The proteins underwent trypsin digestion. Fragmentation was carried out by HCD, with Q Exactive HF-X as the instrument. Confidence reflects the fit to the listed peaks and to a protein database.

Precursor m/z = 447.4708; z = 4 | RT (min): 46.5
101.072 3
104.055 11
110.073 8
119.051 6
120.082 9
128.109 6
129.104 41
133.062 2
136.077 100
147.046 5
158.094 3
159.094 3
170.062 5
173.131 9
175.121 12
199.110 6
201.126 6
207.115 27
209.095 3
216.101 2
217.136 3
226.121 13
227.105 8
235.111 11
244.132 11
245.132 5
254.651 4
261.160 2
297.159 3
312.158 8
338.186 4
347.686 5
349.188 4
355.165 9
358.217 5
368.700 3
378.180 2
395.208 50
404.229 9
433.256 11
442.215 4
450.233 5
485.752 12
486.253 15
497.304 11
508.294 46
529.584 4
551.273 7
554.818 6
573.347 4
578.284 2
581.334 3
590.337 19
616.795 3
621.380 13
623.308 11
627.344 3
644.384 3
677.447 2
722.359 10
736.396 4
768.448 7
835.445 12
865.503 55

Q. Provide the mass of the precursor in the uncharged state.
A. In daltons, 1785.854, from (m/z − 1.00728) × 4.

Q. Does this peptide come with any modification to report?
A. No.

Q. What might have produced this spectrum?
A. VTPEQMMAYIHHSSR (0.99)

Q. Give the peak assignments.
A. 101.072 is Imm-Q | 104.055 is Imm-M | 110.073 is Imm-H | 136.077 is Imm-Y | 158.094 is y1-NH3 | 173.131 is a2 | 175.121 is y1 | 201.126 is b2 | 235.111 is y4-NH3²⁺ | 312.158 is y5²⁺ | 349.188 is y3 | 355.165 is internal PEQ | 368.700 is y6²⁺ | 450.233 is y7²⁺ | 485.752 is y8²⁺ | 486.253 is y4 | 529.584 is y13³⁺ | 551.273 is y9²⁺ | 616.795 is y10²⁺ | 623.308 is y5 | 736.396 is y6
Probably mixed in: YADKPFLLGYR [z=3] - 338.186 is y2 | 395.208 is y3 | 508.294 is y4 | 621.380 is y5 | 722.359 is b6 | 768.448 is y6 | 835.445 is b7 | 865.503 is y7